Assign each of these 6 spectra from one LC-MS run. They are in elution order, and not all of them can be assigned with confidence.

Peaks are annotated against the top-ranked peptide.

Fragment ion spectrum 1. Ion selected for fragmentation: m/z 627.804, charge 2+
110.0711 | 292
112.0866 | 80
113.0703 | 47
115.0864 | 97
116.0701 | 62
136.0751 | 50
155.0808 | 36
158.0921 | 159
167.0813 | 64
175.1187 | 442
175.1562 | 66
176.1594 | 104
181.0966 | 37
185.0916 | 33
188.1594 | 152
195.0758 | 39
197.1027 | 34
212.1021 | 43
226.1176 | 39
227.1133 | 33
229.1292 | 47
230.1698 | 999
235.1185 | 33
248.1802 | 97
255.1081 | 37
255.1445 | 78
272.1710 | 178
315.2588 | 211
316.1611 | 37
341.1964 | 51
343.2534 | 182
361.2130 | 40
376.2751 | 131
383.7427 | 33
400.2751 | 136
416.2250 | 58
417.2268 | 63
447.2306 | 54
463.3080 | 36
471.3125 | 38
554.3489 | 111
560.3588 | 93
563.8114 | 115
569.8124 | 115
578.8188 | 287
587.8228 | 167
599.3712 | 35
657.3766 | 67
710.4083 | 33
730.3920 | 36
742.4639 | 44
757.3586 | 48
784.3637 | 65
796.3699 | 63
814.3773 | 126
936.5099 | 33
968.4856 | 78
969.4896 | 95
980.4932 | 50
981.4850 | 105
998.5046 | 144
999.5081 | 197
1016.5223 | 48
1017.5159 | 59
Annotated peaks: whole tag (230.1698), y_1 (175.1187), precursor-98^2 (578.8188), a_1 (315.2588), b_1 (343.2534), y_1-17 (158.0921), b_2 (400.2751), y_10-98 (814.3773), b_4 (554.3489), Imm-R-17 (112.0866), y_5 (447.2306), y_9-98 (757.3586), y_2-17 (229.1292), internal-GPG (212.1021), y_3-17 (316.1611), b_6-98 (710.4083)
Best match: [+229.1629]-LGPGSS[+79.9663]GGSAR (prob. 60%); or [+229.1629]-LGPGS[+79.9663]SGGSAR (prob. 35%)
The site of the modification is ambiguous.
Organism: Homo sapiens

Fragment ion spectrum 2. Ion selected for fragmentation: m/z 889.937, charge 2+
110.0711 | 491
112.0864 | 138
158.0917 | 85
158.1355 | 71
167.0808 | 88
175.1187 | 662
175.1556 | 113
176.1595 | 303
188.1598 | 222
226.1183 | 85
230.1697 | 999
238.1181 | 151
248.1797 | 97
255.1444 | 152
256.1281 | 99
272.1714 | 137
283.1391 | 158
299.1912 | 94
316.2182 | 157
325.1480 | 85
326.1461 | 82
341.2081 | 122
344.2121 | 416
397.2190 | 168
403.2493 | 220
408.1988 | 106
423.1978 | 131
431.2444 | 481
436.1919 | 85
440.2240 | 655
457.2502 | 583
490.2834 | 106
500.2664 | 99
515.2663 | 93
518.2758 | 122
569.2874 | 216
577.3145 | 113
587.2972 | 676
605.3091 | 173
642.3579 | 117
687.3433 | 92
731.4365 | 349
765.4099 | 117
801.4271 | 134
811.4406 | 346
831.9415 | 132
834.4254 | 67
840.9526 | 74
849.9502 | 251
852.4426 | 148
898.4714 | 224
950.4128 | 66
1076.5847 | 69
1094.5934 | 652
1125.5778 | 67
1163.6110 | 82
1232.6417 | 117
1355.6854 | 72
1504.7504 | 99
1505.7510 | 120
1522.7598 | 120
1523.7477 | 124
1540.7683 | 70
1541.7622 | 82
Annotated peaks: whole tag (230.1697), b_4-98 (587.2972), y_1 (175.1187), y_4-17 (440.2240), y_11 (1094.5934), y_4 (457.2502), b_2 (431.2444), b_1 (344.2121), y_8 (811.4406), y_9 (898.4714), a_2 (403.2493), y_8-18^2 (397.2190), internal-PGQ (283.1391), a_1 (316.2182), internal-SPA-18 (238.1181), Imm-R-17 (112.0864), b_3 (518.2758), a_3 (490.2834), internal-SPA (256.1281), b_3-18 (500.2664), y_1-17 (158.0917), y_12-98 (1163.6110), precursor-98^2 (840.9526), y_11-18 (1076.5847), b_10-98 (1125.5778), b_7-18 (950.4128)
Best match: [+229.1629]-NSSS[+79.9663]PVSPASVPGQR (prob. 90%); or [+229.1629]-NSSSPVS[+79.9663]PASVPGQR (prob. 10%)
The site of the modification is ambiguous.
Mods: a TMT 6/10/11-plex tag on the N-terminus and phosphorylation on S4 | Organism: Homo sapiens | Order not fixed by the main ion series: P5-V6, P8-V11, P12-Q14

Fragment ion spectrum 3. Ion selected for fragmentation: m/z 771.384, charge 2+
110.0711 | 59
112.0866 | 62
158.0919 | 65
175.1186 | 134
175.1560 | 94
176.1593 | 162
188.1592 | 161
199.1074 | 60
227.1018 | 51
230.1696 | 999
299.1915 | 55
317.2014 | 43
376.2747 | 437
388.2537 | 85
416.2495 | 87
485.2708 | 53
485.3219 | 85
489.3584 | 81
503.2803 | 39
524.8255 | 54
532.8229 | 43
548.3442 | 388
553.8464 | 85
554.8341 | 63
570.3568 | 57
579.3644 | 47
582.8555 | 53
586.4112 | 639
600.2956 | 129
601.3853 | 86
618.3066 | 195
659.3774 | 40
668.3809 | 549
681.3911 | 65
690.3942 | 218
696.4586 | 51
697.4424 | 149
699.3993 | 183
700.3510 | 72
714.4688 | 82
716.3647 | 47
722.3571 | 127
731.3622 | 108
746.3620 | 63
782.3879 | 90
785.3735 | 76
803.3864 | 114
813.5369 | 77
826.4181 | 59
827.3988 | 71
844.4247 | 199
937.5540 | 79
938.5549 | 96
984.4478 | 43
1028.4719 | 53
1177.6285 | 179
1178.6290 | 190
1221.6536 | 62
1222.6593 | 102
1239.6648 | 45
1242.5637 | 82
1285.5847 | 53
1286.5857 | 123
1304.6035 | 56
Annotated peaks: whole tag (230.1696), y_3 (586.4112), y_1 (376.2747), y_4-17 (697.4424), y_6^2 (485.3219), y_4 (714.4688), y_2 (489.3584), y_5 (813.5369), Imm-R-17 (112.0866), y_8-98^2 (570.3568), y_4-18 (696.4586)
Best match: [+42.0106]-M[+15.9949]DTS[+79.9663]RVQPIK[+229.1629] (prob. 65%); or [+42.0106]-M[+15.9949]DT[+79.9663]SRVQPIK[+229.1629] (prob. 30%)
The site of the modification is ambiguous.
Organism: Homo sapiens

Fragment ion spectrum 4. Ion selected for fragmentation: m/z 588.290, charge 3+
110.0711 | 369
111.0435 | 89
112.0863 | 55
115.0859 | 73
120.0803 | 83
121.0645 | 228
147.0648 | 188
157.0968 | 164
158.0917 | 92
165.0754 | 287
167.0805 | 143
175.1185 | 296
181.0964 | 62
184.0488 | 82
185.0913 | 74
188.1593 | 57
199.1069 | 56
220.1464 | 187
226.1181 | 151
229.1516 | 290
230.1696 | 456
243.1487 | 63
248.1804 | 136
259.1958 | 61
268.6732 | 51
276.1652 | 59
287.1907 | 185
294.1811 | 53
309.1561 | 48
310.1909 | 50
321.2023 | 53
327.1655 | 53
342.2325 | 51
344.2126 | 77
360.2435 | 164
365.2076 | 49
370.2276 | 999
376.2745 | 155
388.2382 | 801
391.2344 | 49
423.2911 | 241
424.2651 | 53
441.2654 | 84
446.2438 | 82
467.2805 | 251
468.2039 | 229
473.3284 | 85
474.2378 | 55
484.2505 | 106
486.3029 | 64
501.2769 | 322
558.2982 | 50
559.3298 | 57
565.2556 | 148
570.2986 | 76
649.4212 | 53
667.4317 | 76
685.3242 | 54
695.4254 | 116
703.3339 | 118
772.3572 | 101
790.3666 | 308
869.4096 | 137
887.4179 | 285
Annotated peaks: b_2-18 (370.2276), b_2 (388.2382), whole tag (230.1696), y_4 (501.2769), y_7 (790.3666), y_1 (175.1185), y_8 (887.4179), b_3-18 (467.2805), b_1 (287.1907), internal-PS-28 (157.0968), a_2 (360.2435), internal-PQ (226.1181), internal-PS-18 (167.0805), y_8-18 (869.4096), y_6 (703.3339), b_5 (695.4254), y_4-17 (484.2505), y_7-18 (772.3572), y_1-17 (158.0917), y_5-18 (570.2986), a_5 (667.4317), internal-PS (185.0913), internal-TP-18 (181.0964), a_1 (259.1958), y_2 (276.1652), internal-TP (199.1069), Imm-R-17 (112.0863), y_6-18 (685.3242), internal-PQT (327.1655), internal-PQT-18 (309.1561)
Best match: [+229.1629]-GTPPLT[+79.9663]PSDSPQTR (prob. 95%)
Mods: a TMT 6/10/11-plex tag on the N-terminus and phosphorylation on T6 | Organism: Homo sapiens | Order not fixed by the main ion series: P3-L5, D9-S10, P11-Q12

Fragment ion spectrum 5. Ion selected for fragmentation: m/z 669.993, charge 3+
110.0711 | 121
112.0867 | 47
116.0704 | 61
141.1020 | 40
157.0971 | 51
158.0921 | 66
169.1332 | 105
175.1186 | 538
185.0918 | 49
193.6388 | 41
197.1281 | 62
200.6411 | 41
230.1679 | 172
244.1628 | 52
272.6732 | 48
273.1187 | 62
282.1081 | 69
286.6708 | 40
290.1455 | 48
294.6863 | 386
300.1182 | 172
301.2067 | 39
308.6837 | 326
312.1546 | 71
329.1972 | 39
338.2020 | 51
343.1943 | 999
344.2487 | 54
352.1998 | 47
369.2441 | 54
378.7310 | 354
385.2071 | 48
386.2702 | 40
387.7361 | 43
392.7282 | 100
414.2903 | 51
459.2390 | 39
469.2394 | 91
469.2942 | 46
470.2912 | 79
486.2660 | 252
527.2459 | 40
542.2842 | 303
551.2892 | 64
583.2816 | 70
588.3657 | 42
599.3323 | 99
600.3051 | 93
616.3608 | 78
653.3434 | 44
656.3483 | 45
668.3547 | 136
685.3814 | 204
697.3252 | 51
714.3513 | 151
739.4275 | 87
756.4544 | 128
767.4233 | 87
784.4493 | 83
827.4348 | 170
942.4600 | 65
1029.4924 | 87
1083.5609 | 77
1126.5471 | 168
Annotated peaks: b_4-98^2 (343.1943), y_1 (175.1186), b_3^2 (308.6837), b_8-98^2 (542.2842), y_4 (486.2660), b_4-98 (685.3814), whole tag (230.1679), internal-PSD (300.1182), y_7 (827.4348), y_10 (1126.5471), y_6 (714.3513), internal-VP-28 (169.1332), b_5-98^2 (392.7282), b_3-17 (599.3323), y_5 (600.3051), y_4-17 (469.2394), y_9 (1029.4924), b_5-98 (784.4493), b_2-17 (470.2912), b_3 (616.3608), b_8-98 (1083.5609), internal-PVD (312.1546), y_5-17 (583.2816), internal-PSD-18 (282.1081), y_1-17 (158.0921), y_8 (942.4600), internal-VP (197.1281), y_2-17 (273.1187), b_2^2 (244.1628), y_6-17 (697.3252), internal-PS-28 (157.0971), internal-PS (185.0918), y_2 (290.1455), Imm-R-17 (112.0867), a_3 (588.3657), b_1^2 (193.6388), internal-PSDIN (527.2459), b_1 (386.2702)
Best match: [+229.1629]-RTES[+79.9663]VPSDINNPVDR (prob. 99%)
Mods: a TMT 6/10/11-plex tag on the N-terminus and phosphorylation on S4 | Organism: Homo sapiens | Order not fixed by the main ion series: S4-V5, P12-V13

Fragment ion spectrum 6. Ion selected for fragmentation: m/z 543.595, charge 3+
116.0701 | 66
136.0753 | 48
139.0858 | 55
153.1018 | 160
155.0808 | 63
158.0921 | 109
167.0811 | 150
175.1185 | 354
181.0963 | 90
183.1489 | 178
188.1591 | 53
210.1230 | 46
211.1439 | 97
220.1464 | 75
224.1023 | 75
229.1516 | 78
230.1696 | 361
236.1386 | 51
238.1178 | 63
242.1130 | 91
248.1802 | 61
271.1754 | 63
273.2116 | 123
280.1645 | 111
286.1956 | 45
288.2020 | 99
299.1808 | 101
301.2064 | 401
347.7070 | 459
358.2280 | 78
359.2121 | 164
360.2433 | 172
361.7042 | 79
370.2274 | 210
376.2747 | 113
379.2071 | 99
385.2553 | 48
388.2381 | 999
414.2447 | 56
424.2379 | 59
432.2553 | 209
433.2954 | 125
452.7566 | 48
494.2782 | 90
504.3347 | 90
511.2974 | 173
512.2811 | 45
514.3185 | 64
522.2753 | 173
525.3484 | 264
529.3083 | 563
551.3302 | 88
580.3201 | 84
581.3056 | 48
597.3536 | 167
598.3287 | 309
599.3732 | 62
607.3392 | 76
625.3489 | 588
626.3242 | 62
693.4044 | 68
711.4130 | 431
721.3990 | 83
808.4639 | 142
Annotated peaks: b_2 (388.2381), b_5-98 (625.3489), y_5 (529.3083), y_7-98 (711.4130), b_1 (301.2064), whole tag (230.1696), y_1 (175.1185), y_6-98 (598.3287), b_2-18 (370.2274), y_4 (432.2553), internal-PL-28 (183.1489), y_5-18 (511.2974), a_2 (360.2433), y_8-98 (808.4639), a_1 (273.2116), y_1-17 (158.0921), y_2 (288.2020), internal-PL (211.1439), internal-SPG (242.1130), internal-SPG-18 (224.1023), y_2-17 (271.1754), internal-PG (155.0808), y_4-18 (414.2447), y_5-17 (512.2811)
Best match: [+229.1629]-ASPGT[+79.9663]PLS[+79.9663]PGSLR (prob. 98%)
Mods: a TMT 6/10/11-plex tag on the N-terminus, phosphorylation on T5 and phosphorylation on S8 | Organism: Homo sapiens | Order not fixed by the main ion series: P3-S8, G10-S11

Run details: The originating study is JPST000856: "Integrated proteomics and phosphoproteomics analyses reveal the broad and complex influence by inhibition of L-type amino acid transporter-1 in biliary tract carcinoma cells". Species sampled: Homo sapiens. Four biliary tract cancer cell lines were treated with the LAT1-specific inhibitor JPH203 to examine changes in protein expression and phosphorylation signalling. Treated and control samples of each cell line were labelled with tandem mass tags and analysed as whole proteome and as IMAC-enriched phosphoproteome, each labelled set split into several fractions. The sample: strain: KKU-100; material: biliary tract cancer cells; extract: IMAC phosphopeptide enrichment. Digestion was done with trypsin. The instrument was Q Exactive.